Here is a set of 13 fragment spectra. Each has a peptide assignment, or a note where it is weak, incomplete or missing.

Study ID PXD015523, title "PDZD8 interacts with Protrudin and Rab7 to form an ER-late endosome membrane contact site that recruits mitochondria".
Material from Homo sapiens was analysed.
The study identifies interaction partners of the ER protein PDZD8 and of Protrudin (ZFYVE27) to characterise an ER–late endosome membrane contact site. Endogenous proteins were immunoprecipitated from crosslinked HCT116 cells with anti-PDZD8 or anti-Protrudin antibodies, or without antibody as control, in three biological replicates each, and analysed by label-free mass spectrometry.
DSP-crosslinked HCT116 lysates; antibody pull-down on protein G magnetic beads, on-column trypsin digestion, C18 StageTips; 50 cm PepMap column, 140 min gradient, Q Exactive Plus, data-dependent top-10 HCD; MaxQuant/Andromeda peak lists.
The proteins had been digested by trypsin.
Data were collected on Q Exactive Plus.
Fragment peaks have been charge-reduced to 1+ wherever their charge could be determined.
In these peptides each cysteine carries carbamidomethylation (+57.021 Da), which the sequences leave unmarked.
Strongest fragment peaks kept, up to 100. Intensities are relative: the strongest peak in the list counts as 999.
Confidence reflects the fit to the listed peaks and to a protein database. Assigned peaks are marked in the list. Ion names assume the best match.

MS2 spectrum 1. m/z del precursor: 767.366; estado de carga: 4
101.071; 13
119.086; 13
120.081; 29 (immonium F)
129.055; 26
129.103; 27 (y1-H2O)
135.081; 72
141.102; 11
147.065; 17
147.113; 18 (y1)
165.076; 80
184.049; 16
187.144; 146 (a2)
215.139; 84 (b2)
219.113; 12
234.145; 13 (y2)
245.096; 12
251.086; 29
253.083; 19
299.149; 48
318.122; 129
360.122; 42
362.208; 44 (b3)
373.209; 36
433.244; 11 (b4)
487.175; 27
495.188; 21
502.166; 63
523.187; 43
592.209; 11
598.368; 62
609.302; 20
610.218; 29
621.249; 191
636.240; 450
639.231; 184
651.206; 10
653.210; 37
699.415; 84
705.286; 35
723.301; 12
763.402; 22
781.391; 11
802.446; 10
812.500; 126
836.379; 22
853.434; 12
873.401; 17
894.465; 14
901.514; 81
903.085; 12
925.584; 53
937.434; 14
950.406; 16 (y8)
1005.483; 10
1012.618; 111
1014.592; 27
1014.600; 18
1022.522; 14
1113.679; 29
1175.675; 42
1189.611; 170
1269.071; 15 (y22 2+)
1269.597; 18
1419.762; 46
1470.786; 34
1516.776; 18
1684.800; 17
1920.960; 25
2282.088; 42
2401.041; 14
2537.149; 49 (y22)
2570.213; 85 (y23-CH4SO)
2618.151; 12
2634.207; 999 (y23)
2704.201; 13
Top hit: TIFAPPNTSDMEAVWKEAKPDELM[Oxidation]DSK (90%)
Mods: oxidation on M24; Source protein: Vesicle-associated membrane protein-associated protein A (VAPA, Q9P0L0); Measured neutral mass: 3065.435 Da

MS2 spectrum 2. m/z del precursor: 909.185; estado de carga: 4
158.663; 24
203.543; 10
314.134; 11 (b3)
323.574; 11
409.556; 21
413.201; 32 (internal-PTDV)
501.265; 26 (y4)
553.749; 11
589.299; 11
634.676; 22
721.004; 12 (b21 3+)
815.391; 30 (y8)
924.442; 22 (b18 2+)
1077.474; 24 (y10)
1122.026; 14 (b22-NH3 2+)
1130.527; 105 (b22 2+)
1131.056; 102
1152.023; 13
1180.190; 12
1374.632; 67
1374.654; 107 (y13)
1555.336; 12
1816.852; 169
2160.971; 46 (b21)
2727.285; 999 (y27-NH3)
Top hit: ESPR[Methyl]PPDPATDSASKPAEPTDVPTVDFGGAEPQEK (15%); else ESPRPPDPATDSASK[Methyl]PAEPTDVPTVDFGGAEPQEK (10%); else anything else (75%)
Measured neutral mass: 3632.711 Da

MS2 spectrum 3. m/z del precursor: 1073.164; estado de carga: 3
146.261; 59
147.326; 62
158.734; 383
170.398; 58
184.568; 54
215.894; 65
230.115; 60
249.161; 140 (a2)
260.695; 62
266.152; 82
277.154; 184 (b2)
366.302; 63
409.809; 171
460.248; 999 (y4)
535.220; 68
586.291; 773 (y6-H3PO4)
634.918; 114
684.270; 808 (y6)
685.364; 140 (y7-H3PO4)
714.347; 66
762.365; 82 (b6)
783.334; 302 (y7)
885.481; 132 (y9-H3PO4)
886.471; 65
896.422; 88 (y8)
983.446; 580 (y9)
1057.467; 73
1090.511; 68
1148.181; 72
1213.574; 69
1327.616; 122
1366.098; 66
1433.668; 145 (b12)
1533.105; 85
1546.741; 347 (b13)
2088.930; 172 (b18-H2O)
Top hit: IYLEENPEKSETIQDTDTQSLVGS[Phospho]PSTR (90%)
Mods: phosphorylation on S24; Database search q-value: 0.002; Source protein: Rho guanine nucleotide exchange factor 12 (ARHGEF12, Q9NZN5); Measured neutral mass: 3216.470 Da

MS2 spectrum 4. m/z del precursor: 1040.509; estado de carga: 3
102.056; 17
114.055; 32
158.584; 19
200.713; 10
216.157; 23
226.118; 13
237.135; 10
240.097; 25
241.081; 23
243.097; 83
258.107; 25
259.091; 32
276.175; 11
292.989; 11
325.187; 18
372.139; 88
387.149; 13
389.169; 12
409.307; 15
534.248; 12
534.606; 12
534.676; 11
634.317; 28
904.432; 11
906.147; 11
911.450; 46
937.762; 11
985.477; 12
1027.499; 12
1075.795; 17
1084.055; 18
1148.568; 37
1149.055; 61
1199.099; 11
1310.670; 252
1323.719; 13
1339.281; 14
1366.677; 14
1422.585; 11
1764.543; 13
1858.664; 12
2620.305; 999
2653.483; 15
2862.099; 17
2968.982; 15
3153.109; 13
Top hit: none found
Measured neutral mass: 3118.505 Da

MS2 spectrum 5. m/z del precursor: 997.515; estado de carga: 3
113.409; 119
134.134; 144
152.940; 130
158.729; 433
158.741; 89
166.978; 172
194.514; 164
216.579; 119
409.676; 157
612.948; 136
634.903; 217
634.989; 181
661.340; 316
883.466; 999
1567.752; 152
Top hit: none found
Measured neutral mass: 2989.523 Da

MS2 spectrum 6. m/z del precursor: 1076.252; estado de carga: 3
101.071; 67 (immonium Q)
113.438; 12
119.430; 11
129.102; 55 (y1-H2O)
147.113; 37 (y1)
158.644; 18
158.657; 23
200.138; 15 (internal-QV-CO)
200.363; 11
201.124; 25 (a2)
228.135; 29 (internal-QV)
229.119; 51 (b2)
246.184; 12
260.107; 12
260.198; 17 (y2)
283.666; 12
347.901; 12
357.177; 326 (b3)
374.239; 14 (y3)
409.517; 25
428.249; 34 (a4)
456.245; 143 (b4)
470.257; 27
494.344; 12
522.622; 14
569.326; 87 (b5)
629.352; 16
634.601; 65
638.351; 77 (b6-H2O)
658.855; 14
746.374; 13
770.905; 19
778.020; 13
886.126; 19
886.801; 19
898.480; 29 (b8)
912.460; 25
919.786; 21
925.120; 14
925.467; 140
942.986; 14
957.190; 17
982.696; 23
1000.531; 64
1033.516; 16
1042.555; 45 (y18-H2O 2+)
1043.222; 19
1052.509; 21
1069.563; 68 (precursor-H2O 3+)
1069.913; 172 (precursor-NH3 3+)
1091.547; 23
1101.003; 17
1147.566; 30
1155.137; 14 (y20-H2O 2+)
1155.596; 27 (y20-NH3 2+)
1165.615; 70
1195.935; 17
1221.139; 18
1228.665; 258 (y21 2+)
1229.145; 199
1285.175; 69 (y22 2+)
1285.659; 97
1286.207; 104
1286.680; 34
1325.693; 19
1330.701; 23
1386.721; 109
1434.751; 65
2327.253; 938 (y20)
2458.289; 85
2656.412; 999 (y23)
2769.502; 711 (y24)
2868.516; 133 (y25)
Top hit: VEQVLSLEPQHELKFRGPFTDVVTTNLK as its M+2 isotope (90%)
Mods: none; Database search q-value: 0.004; Source protein: Vesicle-associated membrane protein-associated protein B/C (VAPB, O95292); Measured neutral mass: 3225.734 Da (M+2 peak)

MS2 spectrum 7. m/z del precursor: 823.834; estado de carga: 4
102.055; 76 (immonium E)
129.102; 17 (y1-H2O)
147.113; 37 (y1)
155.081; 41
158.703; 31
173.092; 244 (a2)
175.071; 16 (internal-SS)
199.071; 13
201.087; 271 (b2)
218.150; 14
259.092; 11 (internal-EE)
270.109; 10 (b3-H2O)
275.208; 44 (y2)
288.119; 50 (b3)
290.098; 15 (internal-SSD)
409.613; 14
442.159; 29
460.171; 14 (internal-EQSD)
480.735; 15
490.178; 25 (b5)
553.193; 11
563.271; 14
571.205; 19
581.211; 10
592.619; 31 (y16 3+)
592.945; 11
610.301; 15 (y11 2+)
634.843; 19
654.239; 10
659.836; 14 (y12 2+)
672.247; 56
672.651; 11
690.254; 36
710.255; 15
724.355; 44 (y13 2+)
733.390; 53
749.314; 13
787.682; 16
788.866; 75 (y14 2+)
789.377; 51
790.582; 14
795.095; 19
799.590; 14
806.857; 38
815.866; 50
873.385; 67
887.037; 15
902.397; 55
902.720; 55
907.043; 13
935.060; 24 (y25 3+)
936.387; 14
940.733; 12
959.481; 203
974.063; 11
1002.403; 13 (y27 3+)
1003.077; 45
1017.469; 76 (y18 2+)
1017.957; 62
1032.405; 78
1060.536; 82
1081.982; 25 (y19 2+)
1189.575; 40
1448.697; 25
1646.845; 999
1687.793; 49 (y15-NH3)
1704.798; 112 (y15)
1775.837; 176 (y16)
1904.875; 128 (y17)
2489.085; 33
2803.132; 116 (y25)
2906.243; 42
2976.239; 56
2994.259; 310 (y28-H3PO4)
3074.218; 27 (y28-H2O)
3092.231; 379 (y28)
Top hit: AESSDS[Phospho]GAESEEEEAQEEVKGAEQSDNDKK (50%); else AESSDSGAES[Phospho]EEEEAQEEVKGAEQSDNDKK (35%); else anything else (15%)
Source protein: Acyl-CoA-binding domain-containing protein 5 (ACBD5, Q5T8D3); Measured neutral mass: 3291.307 Da

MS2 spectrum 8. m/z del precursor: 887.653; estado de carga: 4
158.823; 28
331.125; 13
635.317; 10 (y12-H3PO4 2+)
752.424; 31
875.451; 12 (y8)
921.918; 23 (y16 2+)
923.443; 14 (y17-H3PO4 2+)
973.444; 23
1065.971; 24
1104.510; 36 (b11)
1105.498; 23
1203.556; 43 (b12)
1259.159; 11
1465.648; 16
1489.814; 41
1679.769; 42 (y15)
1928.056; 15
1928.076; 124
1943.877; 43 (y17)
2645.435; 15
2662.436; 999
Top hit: LSSVSSHDSGFVSQDATYSKPPS[Phospho]PMPSDITSQK (50%); else anything else (50%)
Measured neutral mass: 3546.583 Da

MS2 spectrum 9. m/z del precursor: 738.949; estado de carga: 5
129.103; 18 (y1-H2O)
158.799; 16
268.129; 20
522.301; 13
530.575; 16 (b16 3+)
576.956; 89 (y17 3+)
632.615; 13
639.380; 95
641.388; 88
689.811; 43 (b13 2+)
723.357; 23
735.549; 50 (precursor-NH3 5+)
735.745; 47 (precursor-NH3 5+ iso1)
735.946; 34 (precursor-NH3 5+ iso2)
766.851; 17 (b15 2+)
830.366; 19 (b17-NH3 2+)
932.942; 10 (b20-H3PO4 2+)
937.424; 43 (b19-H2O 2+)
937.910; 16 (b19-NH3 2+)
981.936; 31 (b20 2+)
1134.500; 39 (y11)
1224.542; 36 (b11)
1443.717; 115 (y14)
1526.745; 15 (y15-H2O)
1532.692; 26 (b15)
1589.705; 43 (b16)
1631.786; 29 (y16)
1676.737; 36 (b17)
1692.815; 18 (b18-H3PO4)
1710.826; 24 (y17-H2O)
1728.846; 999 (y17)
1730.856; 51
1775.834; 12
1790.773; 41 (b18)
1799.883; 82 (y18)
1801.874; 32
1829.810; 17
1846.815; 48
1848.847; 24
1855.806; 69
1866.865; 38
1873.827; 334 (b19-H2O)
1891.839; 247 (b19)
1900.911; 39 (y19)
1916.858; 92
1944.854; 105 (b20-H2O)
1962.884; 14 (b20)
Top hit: KTSIKSHMSGS[Phospho]PGPGGSNTAPSTPVIGGSDKPGMEEK (40%); else KTSIKSHMS[Phospho]GSPGPGGSNTAPSTPVIGGSDKPGMEEK (15%); else KTS[Phospho]IKSHMSGSPGPGGSNTAPSTPVIGGSDKPGMEEK (15%); else KTSIKS[Phospho]HMSGSPGPGGSNTAPSTPVIGGSDKPGMEEK (15%); else anything else (15%)
Measured neutral mass: 3689.709 Da

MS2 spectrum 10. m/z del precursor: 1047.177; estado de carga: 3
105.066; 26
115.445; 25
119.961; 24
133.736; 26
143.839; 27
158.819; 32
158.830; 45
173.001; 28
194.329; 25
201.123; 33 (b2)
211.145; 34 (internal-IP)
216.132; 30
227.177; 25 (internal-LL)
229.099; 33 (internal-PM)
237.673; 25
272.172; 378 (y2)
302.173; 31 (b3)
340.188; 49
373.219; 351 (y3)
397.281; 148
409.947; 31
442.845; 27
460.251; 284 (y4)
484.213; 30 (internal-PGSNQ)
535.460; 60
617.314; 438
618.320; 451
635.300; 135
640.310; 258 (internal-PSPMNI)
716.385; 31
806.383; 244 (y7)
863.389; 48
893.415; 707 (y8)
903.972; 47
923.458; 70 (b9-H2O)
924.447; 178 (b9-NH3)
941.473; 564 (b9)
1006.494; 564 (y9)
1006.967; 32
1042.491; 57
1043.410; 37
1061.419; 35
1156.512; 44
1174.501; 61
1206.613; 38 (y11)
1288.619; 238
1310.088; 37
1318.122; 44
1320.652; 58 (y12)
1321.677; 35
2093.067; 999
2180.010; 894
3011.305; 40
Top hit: SLTPSPMNIPGSNQSSAM[Oxidation]NSLLSSCVSTPR as its M+3 isotope (80%); else SLTPSPMNIPGSN[Deamidated]QSSAM[Oxidation]NSLLSSCVSTPR as its M+2 isotope (5%); else anything else (15%)
Source protein: Trafficking kinesin-binding protein 1 (TRAK1, Q9UPV9); Measured neutral mass: 3138.509 Da (M+3 peak)

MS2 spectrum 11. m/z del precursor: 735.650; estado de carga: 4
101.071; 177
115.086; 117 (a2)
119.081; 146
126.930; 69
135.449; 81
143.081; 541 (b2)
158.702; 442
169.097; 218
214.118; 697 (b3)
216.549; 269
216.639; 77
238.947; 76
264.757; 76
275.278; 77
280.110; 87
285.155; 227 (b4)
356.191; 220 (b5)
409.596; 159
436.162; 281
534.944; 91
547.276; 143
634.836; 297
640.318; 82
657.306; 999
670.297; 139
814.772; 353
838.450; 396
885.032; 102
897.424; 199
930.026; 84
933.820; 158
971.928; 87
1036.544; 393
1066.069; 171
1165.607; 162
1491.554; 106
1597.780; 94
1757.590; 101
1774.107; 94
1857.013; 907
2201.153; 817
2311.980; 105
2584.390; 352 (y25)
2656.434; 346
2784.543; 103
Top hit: AAAAAVAVVESMVTATEVAPPPPPVEVPIR (30%); else anything else (70%)
Measured neutral mass: 2938.571 Da

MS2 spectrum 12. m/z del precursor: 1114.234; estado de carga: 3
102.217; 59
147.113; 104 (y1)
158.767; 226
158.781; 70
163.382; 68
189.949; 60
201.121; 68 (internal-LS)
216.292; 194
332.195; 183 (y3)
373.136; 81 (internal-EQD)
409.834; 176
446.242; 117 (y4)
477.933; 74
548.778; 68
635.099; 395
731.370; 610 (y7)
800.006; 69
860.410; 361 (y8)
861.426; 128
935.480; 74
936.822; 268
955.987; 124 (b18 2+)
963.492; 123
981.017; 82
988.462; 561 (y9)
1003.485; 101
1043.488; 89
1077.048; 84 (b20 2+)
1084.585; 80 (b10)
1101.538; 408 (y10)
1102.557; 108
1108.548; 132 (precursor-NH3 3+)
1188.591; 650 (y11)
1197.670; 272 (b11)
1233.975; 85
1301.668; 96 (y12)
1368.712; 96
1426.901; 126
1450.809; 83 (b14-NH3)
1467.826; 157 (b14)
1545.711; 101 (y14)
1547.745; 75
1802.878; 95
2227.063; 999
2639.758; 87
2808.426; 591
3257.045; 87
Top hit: LLQKN[Deamidated]GQLSTINGVAEQDELSLQEGDLNGQK (75%); else LLQKNGQ[Deamidated]LSTINGVAEQDELSLQEGDLNGQK (5%); else LLQ[Deamidated]KNGQLSTINGVAEQDELSLQEGDLNGQK (5%); else anything else (15%)
Source protein: A-kinase anchor protein 12 (AKAP12, Q02952); Measured neutral mass: 3339.680 Da

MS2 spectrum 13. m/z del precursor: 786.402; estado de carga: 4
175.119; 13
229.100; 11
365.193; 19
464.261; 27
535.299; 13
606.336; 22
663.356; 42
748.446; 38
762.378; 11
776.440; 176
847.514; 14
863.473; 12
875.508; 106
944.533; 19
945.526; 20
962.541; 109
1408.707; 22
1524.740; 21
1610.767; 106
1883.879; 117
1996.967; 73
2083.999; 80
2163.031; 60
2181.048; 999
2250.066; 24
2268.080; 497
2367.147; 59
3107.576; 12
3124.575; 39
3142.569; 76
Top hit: no peptide assigned
Measured neutral mass: 3141.579 Da